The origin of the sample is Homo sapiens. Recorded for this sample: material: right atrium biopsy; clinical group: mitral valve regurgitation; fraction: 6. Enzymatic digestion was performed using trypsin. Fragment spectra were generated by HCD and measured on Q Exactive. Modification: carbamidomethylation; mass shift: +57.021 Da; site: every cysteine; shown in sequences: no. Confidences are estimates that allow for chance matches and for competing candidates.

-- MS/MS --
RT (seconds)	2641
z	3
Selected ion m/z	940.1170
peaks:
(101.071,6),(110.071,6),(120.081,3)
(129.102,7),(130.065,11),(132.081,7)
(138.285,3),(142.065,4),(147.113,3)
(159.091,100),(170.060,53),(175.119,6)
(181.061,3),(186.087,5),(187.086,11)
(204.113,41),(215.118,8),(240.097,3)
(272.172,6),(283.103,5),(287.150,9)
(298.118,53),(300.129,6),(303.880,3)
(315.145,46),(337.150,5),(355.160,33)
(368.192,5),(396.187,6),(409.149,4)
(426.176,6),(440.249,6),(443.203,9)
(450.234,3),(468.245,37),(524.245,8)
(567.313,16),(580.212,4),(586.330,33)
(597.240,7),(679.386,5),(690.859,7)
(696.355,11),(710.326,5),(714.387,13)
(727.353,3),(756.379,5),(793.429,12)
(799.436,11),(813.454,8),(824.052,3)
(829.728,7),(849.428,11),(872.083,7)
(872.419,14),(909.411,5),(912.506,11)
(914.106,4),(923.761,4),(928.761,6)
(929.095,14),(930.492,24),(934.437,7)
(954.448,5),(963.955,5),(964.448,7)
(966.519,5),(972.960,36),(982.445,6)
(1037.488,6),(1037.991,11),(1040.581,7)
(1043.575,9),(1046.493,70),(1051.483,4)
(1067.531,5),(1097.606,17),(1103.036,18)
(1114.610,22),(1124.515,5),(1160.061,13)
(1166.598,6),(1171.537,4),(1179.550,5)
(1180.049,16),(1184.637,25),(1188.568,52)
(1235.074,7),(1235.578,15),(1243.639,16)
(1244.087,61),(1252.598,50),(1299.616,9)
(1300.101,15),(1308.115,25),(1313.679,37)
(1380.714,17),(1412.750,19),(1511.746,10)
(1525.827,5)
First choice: WQQGNIFSCSVMHEALHNRFTQK
Conf.: 0.99
Mods: only the fixed ones
Molecular formula: C123H184N38O35S2
Mass error: +2.3 ppm
Share of listed intensity explained: 54%
Protein: Immunoglobulin heavy constant gamma 3 (IGHG3, P01860)
Protein positions: 347-369
Organism: Homo sapiens
Residues whose order the peaks leave open: W1-Q2, S8-C9, S10-V11, H13-E14, R19-Q22
Peak labels: imm(W) = 159.091; y17^2+ = 1046.493; y21-NH3^2+ = 1244.087; b2-NH3 = 298.118; y20^2+ = 1188.568; y21^2+ = 1252.598; b2 = 315.145; y16^2+ = 972.960; y22-NH3^2+ = 1308.115; y7 = 930.492; y9 = 1114.610; y18^2+ = 1103.036; y11 = 1380.714; y20-NH3^2+ = 1180.049; y19^2+ = 1160.061; y6 = 793.429; y17-H2O^2+ iso1 = 1037.991; y14^2+ = 849.428; y12 = 1511.746; y8 = 1043.575; b3 = 443.203; a2 = 287.150; parent-NH3^3+ = 934.437; y1-H2O = 129.102; y11^2+ = 690.859; y16-NH3^2+ = 964.448; b5-NH3 = 597.240; imm(Q) = 101.071; y17-H2O^2+ = 1037.488; imm(H) = 110.071; b3-NH3 = 426.176; QGN internal = 300.129; b6-NH3 = 710.326; QG internal = 186.087; y12^2+ = 756.379; y5 = 679.386; y16-H2O^2+ = 963.955; b6 = 727.353; y1 = 147.113; imm(F) = 120.081